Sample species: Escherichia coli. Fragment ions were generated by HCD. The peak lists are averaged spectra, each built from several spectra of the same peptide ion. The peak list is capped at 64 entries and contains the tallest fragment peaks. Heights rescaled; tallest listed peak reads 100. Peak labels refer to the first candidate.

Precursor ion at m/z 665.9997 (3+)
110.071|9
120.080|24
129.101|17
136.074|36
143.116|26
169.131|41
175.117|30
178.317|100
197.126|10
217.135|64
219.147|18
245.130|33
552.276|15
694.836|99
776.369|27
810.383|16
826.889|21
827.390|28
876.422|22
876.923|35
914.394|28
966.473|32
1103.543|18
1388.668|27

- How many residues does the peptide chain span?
  A total of 17 residues.

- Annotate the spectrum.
  H immonium: 110.071
Y immonium: 136.074
y1+: 175.117
a2+: 217.135
b2+: 245.130
y9++: 552.276
y12++: 694.836
y13++: 776.369
y6+: 810.383
y14++: 826.889
y14++ M+1: 827.390
y15++: 876.422
y15++ M+1: 876.923
y8+: 966.473
y9+: 1103.543
y12+: 1388.668

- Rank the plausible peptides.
  IMVTYPSTHGVYEETIR
Estimated confidence: 99%

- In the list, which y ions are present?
  y1, y6, y8, y9, y12, y13, y14 and y15.

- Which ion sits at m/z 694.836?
  The peak at m/z 694.836 is y12++: the last 12 residues (PSTHGVYEETIR), charge 2+.

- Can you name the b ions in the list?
  b2.

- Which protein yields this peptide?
  Glycine dehydrogenase (decarboxylating) (gcvP, P33195), residues 649 to 665.